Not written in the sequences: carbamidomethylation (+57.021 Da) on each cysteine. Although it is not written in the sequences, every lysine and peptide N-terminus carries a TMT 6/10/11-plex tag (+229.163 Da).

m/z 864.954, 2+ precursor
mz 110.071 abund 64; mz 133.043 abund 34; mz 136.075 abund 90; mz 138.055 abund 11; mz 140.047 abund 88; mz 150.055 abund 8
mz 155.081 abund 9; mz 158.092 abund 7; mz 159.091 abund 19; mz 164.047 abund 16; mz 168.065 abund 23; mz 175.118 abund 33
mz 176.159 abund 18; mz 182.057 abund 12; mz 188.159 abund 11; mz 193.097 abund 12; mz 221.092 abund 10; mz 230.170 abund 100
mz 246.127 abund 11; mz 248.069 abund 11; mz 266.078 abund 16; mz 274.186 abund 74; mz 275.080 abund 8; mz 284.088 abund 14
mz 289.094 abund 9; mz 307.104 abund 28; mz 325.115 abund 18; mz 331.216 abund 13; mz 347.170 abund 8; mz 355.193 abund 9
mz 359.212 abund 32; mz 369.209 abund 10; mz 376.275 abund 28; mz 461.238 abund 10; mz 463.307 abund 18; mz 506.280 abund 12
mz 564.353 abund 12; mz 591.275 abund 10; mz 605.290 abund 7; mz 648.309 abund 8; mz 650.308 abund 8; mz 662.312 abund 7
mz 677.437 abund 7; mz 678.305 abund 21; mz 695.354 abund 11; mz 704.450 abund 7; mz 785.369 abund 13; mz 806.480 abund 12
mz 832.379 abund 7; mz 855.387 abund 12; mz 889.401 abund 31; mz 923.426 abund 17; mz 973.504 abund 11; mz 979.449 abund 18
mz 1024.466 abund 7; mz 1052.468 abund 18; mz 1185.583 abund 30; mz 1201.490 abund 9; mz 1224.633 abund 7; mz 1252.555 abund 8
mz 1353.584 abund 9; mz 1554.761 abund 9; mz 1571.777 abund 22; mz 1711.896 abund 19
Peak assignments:
376.275 y1
463.307 y2
564.353 y3
677.437 y4
806.480 y5
359.212 b1
506.280 b2
923.426 b6
1052.468 b7
331.216 a1
230.170 intact tag
Top candidate: EFSSQDELTSK [highly likely, 90%]
Molecular formula: C69[13C]8H123N15[15N]2O27 | Monoisotopic mass: 1727.8983 Da | Share of listed intensity explained: 22% | Bond coverage: 7 of 10

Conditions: The sample under study is from Nematostella vectensis. Experimental condition: material: decellularized mesoglea (extracellular matrix). Protease for the digest: trypsin. Measured on Q Exactive.